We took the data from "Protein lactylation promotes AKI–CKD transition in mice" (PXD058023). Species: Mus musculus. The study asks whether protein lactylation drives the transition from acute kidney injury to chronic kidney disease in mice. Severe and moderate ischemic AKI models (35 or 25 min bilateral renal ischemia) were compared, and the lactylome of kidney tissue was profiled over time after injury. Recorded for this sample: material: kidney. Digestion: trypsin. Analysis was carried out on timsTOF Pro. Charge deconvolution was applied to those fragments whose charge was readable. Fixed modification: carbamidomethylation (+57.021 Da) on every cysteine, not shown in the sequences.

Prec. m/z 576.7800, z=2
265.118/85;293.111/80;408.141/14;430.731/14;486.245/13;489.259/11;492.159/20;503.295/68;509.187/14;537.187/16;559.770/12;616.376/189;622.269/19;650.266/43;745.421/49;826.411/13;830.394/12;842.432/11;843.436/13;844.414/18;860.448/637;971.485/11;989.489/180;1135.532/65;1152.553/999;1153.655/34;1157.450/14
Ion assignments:
- 503.295: y3+ +NK(hib)R
- 616.376: y4+ +I
- 745.421: y5+ +E
- 860.448: y6+ +D
- 430.731: y6++
- 989.489: y7+ +E
- 293.111: b2+ +YE
- 408.141: b3+ +D
- 537.187: b4+ +E
- 650.266: b5+ +I
- 842.432: y6-H2O+
- 971.485: y7-H2O+
- 486.245: y7-H2O++
- 265.118: a2+
- 509.187: a4+
- 622.269: a5+
- 1152.553: precursor+
Likeliest peptide: YEDEINK(hib)R
Confidence in the match: probable
PTMs: hydroxyisobutyrylation on K7
Elemental formula: C49H77N13O19
Calculated monoisotopic mass: 1151.5459 Da
Error: -0.4 ppm
Measured neutral mass: 1151.545 Da